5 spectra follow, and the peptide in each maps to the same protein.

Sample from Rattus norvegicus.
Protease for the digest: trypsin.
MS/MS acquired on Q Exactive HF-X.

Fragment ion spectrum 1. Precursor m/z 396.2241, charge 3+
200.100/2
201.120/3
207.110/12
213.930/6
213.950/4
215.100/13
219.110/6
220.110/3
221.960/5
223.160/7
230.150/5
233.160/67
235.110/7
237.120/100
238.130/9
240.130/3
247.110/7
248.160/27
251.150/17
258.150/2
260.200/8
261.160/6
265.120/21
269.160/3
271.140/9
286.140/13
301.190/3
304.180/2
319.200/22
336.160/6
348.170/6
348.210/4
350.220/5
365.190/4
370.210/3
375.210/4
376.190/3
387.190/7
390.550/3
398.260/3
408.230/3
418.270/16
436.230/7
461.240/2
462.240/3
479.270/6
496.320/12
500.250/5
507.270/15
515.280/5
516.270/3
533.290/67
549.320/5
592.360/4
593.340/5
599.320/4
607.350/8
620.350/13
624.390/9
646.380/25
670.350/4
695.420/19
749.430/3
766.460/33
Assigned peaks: 230.150 = a3, 240.130 = b3-H2O, 258.150 = b3, 260.200 = y2, 304.180 = y5-NH3^2, 348.210 = y6^2, 390.550 = p-NH3^3, 496.320 = y4, 507.270 = y9-NH3^2, 607.350 = y5-NH3, 624.390 = y5, 695.420 = y6, 749.430 = y7-NH3, 766.460 = y7
Assignment: GVTYAAQVHLK
Certainty: 0.99
Alternatives: n/a

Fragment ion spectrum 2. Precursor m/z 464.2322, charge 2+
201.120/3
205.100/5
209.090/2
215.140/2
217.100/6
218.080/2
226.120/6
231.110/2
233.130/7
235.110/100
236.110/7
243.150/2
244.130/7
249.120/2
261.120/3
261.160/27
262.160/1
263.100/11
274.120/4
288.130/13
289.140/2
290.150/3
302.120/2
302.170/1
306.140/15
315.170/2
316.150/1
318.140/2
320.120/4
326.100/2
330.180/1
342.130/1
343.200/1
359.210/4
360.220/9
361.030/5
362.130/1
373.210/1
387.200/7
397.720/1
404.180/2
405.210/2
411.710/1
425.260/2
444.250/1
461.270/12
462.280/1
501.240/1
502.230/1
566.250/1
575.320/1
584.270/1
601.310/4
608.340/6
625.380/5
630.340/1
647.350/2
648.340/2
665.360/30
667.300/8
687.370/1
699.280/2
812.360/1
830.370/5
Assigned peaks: 201.120 = int. TV, 231.110 = int. FT-H2O, 235.110 = a2, 244.130 = y2-NH3, 249.120 = int. FT, 261.160 = y2, 263.100 = b2, 288.130 = int. GFT-H2O, 306.140 = int. GFT, 320.120 = b3, 343.200 = y3-NH3, 360.220 = y3, 397.720 = y7-H2O^2, 405.210 = int. GFTV, 444.250 = y4-NH3, 461.270 = y4, 608.340 = y5, 647.350 = y6-H2O, 648.340 = y6-NH3, 665.360 = y6, 667.300 = b6
Assignment: DFGFTVNK
Certainty: 0.98
Alternatives: n/a

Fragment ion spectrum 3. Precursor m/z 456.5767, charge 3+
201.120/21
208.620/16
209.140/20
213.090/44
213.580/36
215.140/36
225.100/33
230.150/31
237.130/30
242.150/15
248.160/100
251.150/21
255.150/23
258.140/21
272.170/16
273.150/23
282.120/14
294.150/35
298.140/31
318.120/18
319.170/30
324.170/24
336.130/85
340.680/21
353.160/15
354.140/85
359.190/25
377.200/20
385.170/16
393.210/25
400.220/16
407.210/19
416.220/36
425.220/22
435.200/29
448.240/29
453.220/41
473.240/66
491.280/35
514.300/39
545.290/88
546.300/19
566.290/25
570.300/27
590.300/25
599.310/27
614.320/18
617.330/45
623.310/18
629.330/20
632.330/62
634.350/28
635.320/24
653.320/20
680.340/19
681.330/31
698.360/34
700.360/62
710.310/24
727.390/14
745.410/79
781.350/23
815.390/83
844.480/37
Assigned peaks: 230.150 = y2-H2O, 248.160 = y2, 273.150 = y5^2, 298.140 = int. PAE, 336.130 = int. ESH-H2O, 354.140 = int. ESH, 359.190 = y3-H2O, 377.200 = y3, 385.170 = int. SPAE, 448.240 = y4, 491.280 = y9^2, 545.290 = y5, 590.300 = y11-H2O^2, 599.310 = y11^2, 614.320 = y6-H2O, 623.310 = b6, 632.330 = y6, 727.390 = y7-H2O, 745.410 = y7, 844.480 = y8
Assignment: GIESHVLSPAETK
Certainty: 0.99
Alternatives: n/a

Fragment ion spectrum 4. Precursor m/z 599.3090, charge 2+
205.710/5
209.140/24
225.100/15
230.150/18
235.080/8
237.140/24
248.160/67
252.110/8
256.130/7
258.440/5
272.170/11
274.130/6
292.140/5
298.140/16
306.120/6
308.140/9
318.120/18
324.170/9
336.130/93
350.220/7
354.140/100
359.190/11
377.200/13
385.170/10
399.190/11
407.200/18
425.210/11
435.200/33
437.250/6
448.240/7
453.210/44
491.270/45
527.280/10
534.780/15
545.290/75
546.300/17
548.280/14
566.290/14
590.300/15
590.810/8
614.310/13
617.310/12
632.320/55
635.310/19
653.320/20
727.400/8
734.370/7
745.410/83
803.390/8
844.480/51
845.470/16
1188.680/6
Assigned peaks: 230.150 = y2-H2O, 248.160 = y2, 256.130 = int. SPA, 298.140 = int. PAE, 336.130 = b3-H2O, 350.220 = int. HVL, 354.140 = b3, 359.190 = y3-H2O, 377.200 = y3, 385.170 = int. SPAE, 425.210 = a4, 435.200 = b4-H2O, 437.250 = int. SHVL, 448.240 = y4, 453.210 = b4, 491.270 = y9^2, 527.280 = y5-H2O, 534.780 = y10^2, 545.290 = y5, 548.280 = b5-H2O, 566.290 = b5, 590.300 = p-H2O^2, 614.310 = y6-H2O, 632.320 = y6, 635.310 = b6-H2O, 653.320 = b6, 727.400 = y7-H2O, 745.410 = y7, 803.390 = b8-H2O, 844.480 = y8
Assignment: ESHVLSPAETK
Certainty: 0.99
Alternatives: n/a

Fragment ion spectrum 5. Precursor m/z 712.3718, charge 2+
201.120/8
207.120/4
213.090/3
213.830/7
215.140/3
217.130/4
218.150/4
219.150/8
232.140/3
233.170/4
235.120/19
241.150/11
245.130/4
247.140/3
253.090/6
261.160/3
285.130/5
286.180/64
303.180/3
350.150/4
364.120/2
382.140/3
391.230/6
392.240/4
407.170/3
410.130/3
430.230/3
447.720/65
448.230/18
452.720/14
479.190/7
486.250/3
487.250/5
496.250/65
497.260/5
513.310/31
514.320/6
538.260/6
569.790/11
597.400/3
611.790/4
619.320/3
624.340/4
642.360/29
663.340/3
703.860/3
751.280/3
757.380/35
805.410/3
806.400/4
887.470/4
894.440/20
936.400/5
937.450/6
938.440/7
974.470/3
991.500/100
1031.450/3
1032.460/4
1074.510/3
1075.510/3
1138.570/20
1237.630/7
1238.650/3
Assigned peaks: 232.140 = y2, 235.120 = int. PH, 245.130 = int. FP, 286.180 = b3, 303.180 = y3, 447.720 = y8^2, 479.190 = int. PHDE, 487.250 = y9-H2O^2, 496.250 = y9^2, 513.310 = y5, 569.790 = y10^2, 619.320 = y11^2, 624.340 = y6-H2O, 642.360 = y6, 703.860 = p-NH3^2, 757.380 = y7, 894.440 = y8, 974.470 = y9-NH3, 991.500 = y9, 1138.570 = y10, 1237.630 = y11
Assignment: SVVFPHDEPLAGR
Certainty: 0.99
Alternatives: n/a

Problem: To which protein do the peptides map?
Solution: Sarcosine dehydrogenase, mitochondrial (Sardh, Q64380).

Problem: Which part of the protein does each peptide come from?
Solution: GIESHVLSPAETK (177-189), ESHVLSPAETK (179-189), SVVFPHDEPLAGR (470-482), DFGFTVNK (857-864), GVTYAAQVHLK (895-905).

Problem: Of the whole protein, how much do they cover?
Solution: covered=45; length=919 residues; coverage=5%